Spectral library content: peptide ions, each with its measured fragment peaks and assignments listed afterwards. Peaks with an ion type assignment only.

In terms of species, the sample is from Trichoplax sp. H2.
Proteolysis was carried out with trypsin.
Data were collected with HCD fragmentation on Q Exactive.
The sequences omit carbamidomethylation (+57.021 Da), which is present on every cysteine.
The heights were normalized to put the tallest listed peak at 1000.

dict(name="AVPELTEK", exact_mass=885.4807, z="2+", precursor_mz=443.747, masses=[70.066, 72.081, 84.045, 84.081, 86.097, 129.102, 143.118, 147.113, 171.113, 199.107, 227.102, 340.187, 358.693, 377.205, 490.286, 619.327, 716.382], heights=[471, 641, 159, 42, 1000, 166, 876, 53, 284, 44, 185, 45, 689, 41, 77, 72, 57], ion=["imm P", "imm V", "imm E-H2O", "imm K-NH3", "imm L/I", "y1-H2O", "a2", "y1", "b2", "internal-PE-CO", "internal-PE", "internal-PEL", "y6^2", "y3", "y4", "y5", "y6"])
ID confidence: 0.99

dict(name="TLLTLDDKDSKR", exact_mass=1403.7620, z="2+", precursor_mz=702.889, masses=[175.118, 187.144, 215.139, 328.223, 390.245, 411.260, 539.279, 595.822, 633.361, 863.412, 976.496, 1077.551, 1190.626], heights=[355, 987, 1000, 120, 169, 127, 391, 217, 106, 112, 394, 427, 208], ion=["y1", "a2", "b2", "b3", "y3", "b4-H2O", "y9^2", "y10^2", "y5", "y7", "y8", "y9", "y10"])
ID confidence: 0.99